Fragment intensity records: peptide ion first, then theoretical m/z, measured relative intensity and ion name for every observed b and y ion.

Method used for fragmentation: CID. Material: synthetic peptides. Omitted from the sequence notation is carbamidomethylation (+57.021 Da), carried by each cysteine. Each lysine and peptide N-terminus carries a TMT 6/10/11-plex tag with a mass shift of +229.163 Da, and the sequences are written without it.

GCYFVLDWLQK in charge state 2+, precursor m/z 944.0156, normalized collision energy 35
287.19 10 b(1)
376.28 130 y(1)
447.22 60 b(2)
504.33 150 y(2)
610.29 110 b(3)
617.42 130 y(3)
757.35 270 b(4)
803.50 989 y(4)
856.42 330 b(5)
918.52 220 y(5)
969.51 160 b(6)
1031.61 240 y(6)
1084.53 999 b(7)
1130.68 140 y(7)
1270.61 100 b(8)
1277.75 110 y(8)
1383.70 130 b(9)
1440.81 60 y(9)
1511.76 110 b(10)
1600.84 20 y(10)

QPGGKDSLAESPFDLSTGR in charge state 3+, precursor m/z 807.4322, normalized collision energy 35
358.23 230 b(1)
420.22 20 y(4)
446.73 20 y(8)++
463.79 20 b(5)++
512.30 20 b(3)
521.31 400 b(6)++
533.30 410 y(5)
564.82 70 b(7)++
569.32 20 b(4)
621.37 120 b(8)++
648.33 20 y(6)
656.88 130 b(9)++
721.41 210 b(10)++
747.86 20 y(14)++
764.92 210 b(11)++
795.40 90 y(7)
886.98 30 b(13)++
892.45 120 y(8)
926.58 20 b(5)
944.50 649 b(14)++
955.00 30 y(16)++
979.48 150 y(9)
983.51 40 y(17)++
1001.04 40 b(15)++
1032.03 999 y(18)++
1041.61 20 b(6)
1044.55 30 b(16)++
1108.53 40 y(10)
1123.59 100 b(18)++
1179.56 70 y(11)
1292.65 20 y(12)
1379.68 160 y(13)
1494.71 10 y(14)
1528.84 10 b(11)

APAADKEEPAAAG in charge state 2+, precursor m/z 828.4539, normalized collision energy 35
301.21 190 b(1)
386.20 60 y(5)
398.26 10 b(2)
469.30 40 b(3)
506.81 50 b(6)++
515.25 10 y(6)
540.33 40 b(4)
558.79 30 y(9)++
571.33 260 b(7)++
635.86 949 b(8)++
655.36 490 b(5)
678.35 110 y(12)++
684.38 130 b(9)++
719.90 649 b(10)++
755.42 999 b(11)++
790.94 789 b(12)++
1001.55 370 y(8)
1012.62 20 b(6)
1116.57 60 y(9)
1141.66 50 b(7)
1187.61 30 y(10)
1258.65 10 y(11)
1270.70 130 b(8)
1355.70 320 y(12)

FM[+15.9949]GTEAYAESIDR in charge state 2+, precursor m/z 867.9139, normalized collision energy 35
490.26 999 y(4)
811.39 500 b(5)
924.44 999 y(8)
1245.57 999 b(9)
1560.71 999 b(12)

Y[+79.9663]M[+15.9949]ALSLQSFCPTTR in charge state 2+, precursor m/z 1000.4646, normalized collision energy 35
377.21 220 y(3)
434.70 30 y(7)++
473.20 509 b(1)
474.27 909 y(4)
555.27 50 y(9)++
620.24 170 b(2)
634.30 729 y(5)
655.33 50 y(11)++
690.85 50 y(12)++
691.27 220 b(3)
781.37 400 y(6)
804.36 769 b(4)
868.40 999 y(7)
891.39 160 b(5)
1004.47 40 b(6)
1109.54 509 y(9)
1132.53 569 b(7)
1196.57 949 y(10)
1219.56 50 b(8)
1309.66 240 y(11)
1366.63 110 b(9)
1380.69 230 y(12)
1526.66 300 b(10)
1527.73 430 y(13)
1623.71 60 b(11)
1724.76 10 b(12)
1825.81 40 b(13)

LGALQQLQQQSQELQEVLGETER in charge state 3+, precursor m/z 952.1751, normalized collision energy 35
304.16 11 y(2)
343.25 66 b(1)
352.68 11 y(6)++
400.28 55 b(2)
405.21 417 y(3)
471.31 77 b(3)
530.77 22 y(9)++
534.25 110 y(4)
584.40 143 b(4)
587.31 44 y(10)++
591.27 999 y(5)
651.83 22 y(11)++
704.36 549 y(6)
712.46 187 b(5)
715.86 55 y(12)++
759.38 154 y(13)++
803.43 176 y(7)
823.41 33 y(14)++
840.51 274 b(6)
887.43 208 y(15)++
932.47 274 y(8)
1060.53 165 y(9)
1072.03 66 y(18)++
1081.66 219 b(8)
1136.06 121 y(19)++
1173.61 99 y(10)
1192.61 33 y(20)++
1209.72 88 b(9)
1228.12 66 y(21)++
1256.64 77 y(22)++
1302.65 66 y(11)
1337.77 208 b(10)
1424.81 44 b(11)
1430.71 22 y(12)
1517.74 33 y(13)
1552.86 55 b(12)
1645.80 22 y(14)
1681.91 44 b(13)
1794.99 77 b(14)
1923.05 22 b(15)

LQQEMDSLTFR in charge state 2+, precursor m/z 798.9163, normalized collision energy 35
322.19 10 y(2)
343.25 100 b(1)
423.24 30 y(3)
471.31 110 b(2)
536.32 30 y(4)
599.37 90 b(3)
623.35 999 y(5)
728.41 190 b(4)
738.38 40 y(6)
859.45 80 b(5)
869.42 110 y(7)
974.48 919 b(6)
998.46 70 y(8)
1061.51 90 b(7)
1126.52 80 y(9)
1174.60 60 b(8)
1254.58 120 y(10)
1275.65 50 b(9)
1422.71 30 b(10)